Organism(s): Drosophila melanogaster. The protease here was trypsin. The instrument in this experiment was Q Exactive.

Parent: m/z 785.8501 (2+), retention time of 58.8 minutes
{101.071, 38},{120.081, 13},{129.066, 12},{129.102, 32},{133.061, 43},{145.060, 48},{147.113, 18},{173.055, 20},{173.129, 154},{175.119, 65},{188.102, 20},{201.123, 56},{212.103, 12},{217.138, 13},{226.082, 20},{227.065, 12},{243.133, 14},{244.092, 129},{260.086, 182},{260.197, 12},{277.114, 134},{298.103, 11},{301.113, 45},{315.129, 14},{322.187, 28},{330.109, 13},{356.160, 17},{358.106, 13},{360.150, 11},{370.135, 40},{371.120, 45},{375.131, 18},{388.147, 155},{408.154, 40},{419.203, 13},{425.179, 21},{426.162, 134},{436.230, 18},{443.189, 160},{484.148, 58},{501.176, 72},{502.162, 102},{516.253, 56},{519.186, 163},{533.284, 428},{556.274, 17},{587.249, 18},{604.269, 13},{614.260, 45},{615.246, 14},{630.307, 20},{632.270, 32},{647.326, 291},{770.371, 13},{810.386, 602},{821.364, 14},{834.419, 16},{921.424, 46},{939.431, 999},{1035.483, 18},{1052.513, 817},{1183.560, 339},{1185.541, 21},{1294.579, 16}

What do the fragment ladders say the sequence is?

The precursor m/z of 785.8501 at charge 2+ translates to a neutral mass of 1569.686 Da.

y ladder, read from the C-terminal end, beginning with water plus a proton (19.018):
y1 175.119: +156.101 = R
y2 322.187: +147.068 = F
y3 436.230: +114.043 = N
y4 533.284: +97.054 = P
y5 647.326: +114.042 = N
y6 810.386: +163.060 = Y
y7 939.431: +129.045 = E
y8 1052.513: +113.082 = L/I
y9 1183.560: +131.047 = M
Intact peptide (MH+) less the final y ion: 387.13 = unidentified residues

b ladder as read from the N-terminus, with a proton (1.007) as the base:
b2 145.060: +144.053 = tentatively G + S, order unknown
b3 260.086: +115.026 = D
b4 388.147: +128.061 = Q
b5 519.186: +131.039 = M
b6 632.270: +113.084 = L/I

From these steps alone: <144.053>DQMLEYNPNFR. I and L are not distinguished.

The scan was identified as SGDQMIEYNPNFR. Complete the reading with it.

Gap 144.053 -> SG (144.053)
Whole peptide: calculated 1569.688 Da, measured 1569.686.

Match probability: 99%
Fragment assignments: imm. Q at 101.071 | imm. F at 120.081 | b2 at 145.060 | int. GD at 173.055 | y1 at 175.119 | int. NP at 212.103 | int. IE at 243.133 | int. DQ at 244.092 | b3 at 260.086 | int. GDQ at 301.113 | y2 at 322.187 | a4 at 360.150 | b4-H2O at 370.135 | b4-NH3 at 371.120 | int. DQM at 375.131 | b4 at 388.147 | y3-NH3 at 419.203 | y3 at 436.230 | b5-H2O at 501.176 | b5-NH3 at 502.162 | y4-NH3 at 516.253 | b5 at 519.186 | y4 at 533.284 | b6-H2O at 614.260 | b6-NH3 at 615.246 | b6 at 632.270 | y5 at 647.326 | y6 at 810.386 | y7-H2O at 921.424 | y7 at 939.431 | y8-NH3 at 1035.483 | y8 at 1052.513 | y9 at 1183.560 | y10-NH3 at 1294.579